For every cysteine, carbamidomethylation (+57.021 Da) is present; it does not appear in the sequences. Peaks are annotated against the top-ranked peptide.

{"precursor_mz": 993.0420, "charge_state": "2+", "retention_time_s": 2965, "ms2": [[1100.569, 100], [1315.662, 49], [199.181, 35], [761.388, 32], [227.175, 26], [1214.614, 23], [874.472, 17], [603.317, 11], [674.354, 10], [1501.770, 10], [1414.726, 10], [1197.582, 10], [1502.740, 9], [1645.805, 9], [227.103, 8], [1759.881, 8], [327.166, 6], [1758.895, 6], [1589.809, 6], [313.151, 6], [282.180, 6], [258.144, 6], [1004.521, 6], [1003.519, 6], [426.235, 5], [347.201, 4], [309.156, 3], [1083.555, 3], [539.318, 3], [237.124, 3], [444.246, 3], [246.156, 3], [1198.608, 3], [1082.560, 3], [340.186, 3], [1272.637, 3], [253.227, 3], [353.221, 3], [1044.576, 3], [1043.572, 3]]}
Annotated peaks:
ion	m/z
y2 +AR	246.156
y3 +T	347.201
y6 +GAQ	603.317
y7 +A	674.354
y8 +S	761.388
y9 +I	874.472
y10 +E	1003.519
y11 +P	1100.569
y12 +N	1214.614
y13 +T	1315.662
y14 +V	1414.726
y15 +S	1501.770
y17 +GS	1645.805
y18 +L	1758.895
b2 +LI	227.175
y11-H2O	1082.560
y11-NH3	1083.555
y12-NH3	1197.582
a2	199.181
int. PE	227.103
int. LGS	258.144
int. TNP	313.151
int. PEI	340.186
y10 isotope	1004.521
Top candidate: LILGSSVTNPEISAGAQTAR [0.99]
Mods: none | Chemical formula: C84H145N25O30 | Matched intensity: 85% | Bond coverage: 14 of 19 | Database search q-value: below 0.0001 | Source protein: Uncharacterized protein (LMXM_31_1900, E9B2W8) | Location: 285-304 | Observed mass: 1984.069 Da | Order not fixed by the main ion series: G4-S5, G15-Q17, A19-R20

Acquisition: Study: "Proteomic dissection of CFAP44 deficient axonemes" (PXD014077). Sample species: Leishmania mexicana MHOM/GT/2001/U1103. Sample conditions: strain: MHOM/GT/2001/U1103 Cas9 T7; material: flagellar skeletons (axonemes) of promastigotes; genotype: parental (Cas9 T7); extract: detergent- and salt-insoluble flagellar skeleton fraction. The digest was prepared with trypsin. Spectra were recorded on Q Exactive using HCD fragmentation.